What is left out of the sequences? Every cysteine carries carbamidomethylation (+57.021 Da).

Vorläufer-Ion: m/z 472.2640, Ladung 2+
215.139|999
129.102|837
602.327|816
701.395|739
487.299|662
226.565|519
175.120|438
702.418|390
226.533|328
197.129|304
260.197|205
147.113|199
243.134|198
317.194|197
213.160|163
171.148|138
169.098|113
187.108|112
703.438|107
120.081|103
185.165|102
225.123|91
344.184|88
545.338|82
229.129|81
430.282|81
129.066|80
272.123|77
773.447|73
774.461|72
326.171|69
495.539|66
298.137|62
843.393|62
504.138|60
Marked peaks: 175.12 y1 +R | 317.19 y3 +AA | 430.28 y4 +L | 487.30 y5 +G | 602.33 y6 +D | 701.40 y7 +V | 243.13 b2 +EI | 229.13 y2-NH3 | 225.12 b2-H2O | 215.14 a2 | 185.17 int. IV-CO | 213.16 int. IV | 272.12 int. VDG
Leading candidate: EIVDGLAAR, 99%
Molecular formula: C40H70N12O14
Monoisotopic mass: 942.5134 Da
Mass error: +0.0 ppm
Bond coverage: 6 of 8

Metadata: The sample material stems from Fomitopsis pinicola. Enzyme used for proteolysis: trypsin. Instrument used: Orbitrap Exploris 480.